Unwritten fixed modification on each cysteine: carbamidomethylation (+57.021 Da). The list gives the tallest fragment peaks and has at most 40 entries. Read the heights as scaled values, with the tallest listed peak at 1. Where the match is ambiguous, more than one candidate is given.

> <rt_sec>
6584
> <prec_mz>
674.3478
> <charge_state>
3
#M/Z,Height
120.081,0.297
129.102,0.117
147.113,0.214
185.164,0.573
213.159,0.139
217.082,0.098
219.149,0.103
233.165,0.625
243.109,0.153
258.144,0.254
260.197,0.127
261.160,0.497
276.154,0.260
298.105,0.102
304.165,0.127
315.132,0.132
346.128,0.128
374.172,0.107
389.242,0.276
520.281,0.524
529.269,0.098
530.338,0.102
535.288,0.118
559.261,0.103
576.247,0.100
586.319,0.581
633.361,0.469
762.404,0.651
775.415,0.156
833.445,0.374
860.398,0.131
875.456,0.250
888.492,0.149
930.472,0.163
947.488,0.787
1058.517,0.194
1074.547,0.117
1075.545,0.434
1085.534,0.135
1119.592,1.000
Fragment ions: 147.113 [y1 +K] | 276.154 [y2 +E] | 389.242 [y3 +I] | 520.281 [y4 +M] | 633.361 [y5 +I] | 762.404 [y6 +E] | 833.445 [y7 +A] | 947.488 [y8 +N] | 1075.545 [y9 +Q] | 261.160 [b2 +IF] | 530.338 [b5 +VGL] | 875.456 [b8 +TDE] | 1074.547 [b10 +AQ] | 129.102 [y1-H2O] | 258.144 [y2-H2O] | 930.472 [y8-NH3] | 1058.517 [y9-NH3] | 529.269 [y9-H2O 2+] | 233.165 [a2] | 217.082 [int. TD] | 243.109 [int. QN] | 304.165 [int. FVG] | 315.132 [int. NAE] | 374.172 [int. EIM] | 120.081 [F immonium]
Peptide: IFVGLTDEAQNAEIMIEK
Estimated confidence: very strong, 99%
Mods: none
Monoisotopic mass: 2020.0187 Da
Matched intensity: 67%
Bond coverage: 12 of 17
From protein: DNA-directed RNA polymerase subunit alpha (rpoA, P66705)
Organism: Staphylococcus aureus

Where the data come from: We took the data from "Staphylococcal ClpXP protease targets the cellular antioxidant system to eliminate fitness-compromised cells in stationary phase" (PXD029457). The sample was taken from Staphylococcus aureus. The digesting enzyme was trypsin. Spectra were acquired on Orbitrap Fusion Lumos.